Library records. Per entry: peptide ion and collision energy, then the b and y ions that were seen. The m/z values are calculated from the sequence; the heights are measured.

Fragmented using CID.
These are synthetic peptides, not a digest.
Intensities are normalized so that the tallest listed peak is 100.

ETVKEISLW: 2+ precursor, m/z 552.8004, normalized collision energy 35
205.097 100 y1
231.098 1 b2
318.181 25 y2
405.213 58 y3
437.755 1 y7^2
450.755 1 b8^2
458.261 1 b4
518.297 7 y4
587.304 1 b5
647.340 8 y5
700.388 26 b6
775.435 14 y6
787.420 10 b7
874.503 8 y7
900.504 84 b8

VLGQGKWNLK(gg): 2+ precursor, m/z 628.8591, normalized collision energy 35
213.160 16 b2
261.156 55 y1
270.181 6 b3
374.240 24 y2
385.221 3 b7^2
398.240 11 b4
401.732 4 y5^2
430.243 4 y6^2
442.243 3 b8^2
455.261 5 b5
488.283 16 y3
494.272 10 y7^2
498.785 10 b9^2
522.783 100 y8^2
579.325 43 y9^2
583.356 24 b6
674.362 16 y4
769.436 15 b7
802.457 11 y5
859.478 50 y6
883.478 17 b8
987.537 5 y7
996.562 66 b9
1044.558 47 y8
1157.643 1 y9

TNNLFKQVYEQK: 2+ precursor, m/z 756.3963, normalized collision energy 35
216.098 6 b2
275.171 13 y2
330.141 3 b3
359.698 1 b6^2
404.214 26 y3
461.753 1 y7^2
473.261 2 b8^2
535.287 2 y8^2
554.793 3 b9^2
567.277 97 y4
590.293 2 b5
591.830 21 y9^2
619.314 2 b10^2
648.851 100 y10^2
666.346 41 y5
683.344 7 b11^2
705.872 16 y11^2
718.388 46 b6
794.404 75 y6
846.447 16 b7
922.499 3 y7
945.515 46 b8
1069.568 1 y8
1108.579 46 b9
1182.652 1 y9
1237.621 25 b10
1296.695 14 y10
1365.680 19 b11

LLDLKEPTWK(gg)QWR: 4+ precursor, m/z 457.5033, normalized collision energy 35
175.119 1 y1
227.175 9 b2
342.202 8 b3
356.716 2 b6^2
361.198 4 y2
366.201 5 y4^2
372.530 2 y7^3
415.544 2 y8^3
446.919 3 b10^3
489.257 7 y3
495.937 32 y10^3
534.279 100 y11^3
558.291 10 y7^2
571.974 34 y12^3
583.381 3 b5
622.812 2 y8^2
686.860 3 y9^2
731.395 1 y4

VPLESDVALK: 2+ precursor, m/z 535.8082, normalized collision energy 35
197.128 3 b2
310.213 2 b3
430.302 6 y4
437.748 3 y8^2
439.255 3 b4
486.274 100 y9^2
526.287 3 b5
632.361 10 y6
641.314 4 b6
761.404 16 y7
811.420 2 b8
874.488 18 y8
924.504 2 b9
971.541 4 y9

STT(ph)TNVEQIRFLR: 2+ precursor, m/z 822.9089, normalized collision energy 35
416.761 3 y6^2
435.271 5 y3
481.283 3 y7^2
530.817 6 y8^2
587.838 21 y9^2
591.373 4 y4
638.362 100 y10^2
684.260 3 b6
704.457 2 y5
728.869 12 y11^2
735.853 1 b12^2
779.393 2 y12^2
813.303 2 b7
832.515 6 y6
961.558 5 y7
1060.626 2 y8
1210.546 2 b10
1470.699 3 b12

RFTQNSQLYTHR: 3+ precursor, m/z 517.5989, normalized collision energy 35
175.119 6 y1
207.116 2 y3^2
267.145 2 b4^2
288.648 9 y4^2
304.177 6 b2
312.178 11 y2
324.167 7 b5^2
345.190 15 y5^2
367.683 32 b6^2
405.224 13 b3
409.219 3 y6^2
413.226 43 y3
431.712 6 b7^2
452.735 8 y7^2
488.254 18 b8^2
509.757 6 y8^2
533.283 24 b4
569.786 1 b9^2
576.289 100 y4
620.309 3 b10^2
624.310 1 y10^2
647.326 29 b5
689.373 69 y5
697.844 6 y11^2
734.358 11 b6
817.432 14 y6
862.417 30 b7
904.464 3 y7
975.501 11 b8

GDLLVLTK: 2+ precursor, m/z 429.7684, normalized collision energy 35
147.113 6 y1
173.056 12 b2
230.660 3 y4^2
248.160 16 y2
286.140 29 b3
287.202 4 y5^2
343.744 43 y6^2
361.245 39 y3
399.224 35 b4
401.258 19 y7^2
460.313 100 y4
498.292 27 b5
573.397 70 y5
611.376 16 b6
686.481 38 y6
712.424 11 b7

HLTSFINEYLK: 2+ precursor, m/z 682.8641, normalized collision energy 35
251.150 37 b2
260.197 3 y2
352.198 5 b3
423.260 7 y3
439.230 5 b4
471.738 2 b8^2
552.303 5 y4
553.269 4 b9^2
586.298 5 b5
609.811 3 b10^2
614.335 2 y10^2
666.346 11 y5
699.382 6 b6
779.430 8 y6
813.425 4 b7
926.498 7 y7
942.468 12 b8
1013.530 22 y8
1105.531 13 b9
1114.578 100 y9
1218.615 11 b10
1227.662 15 y10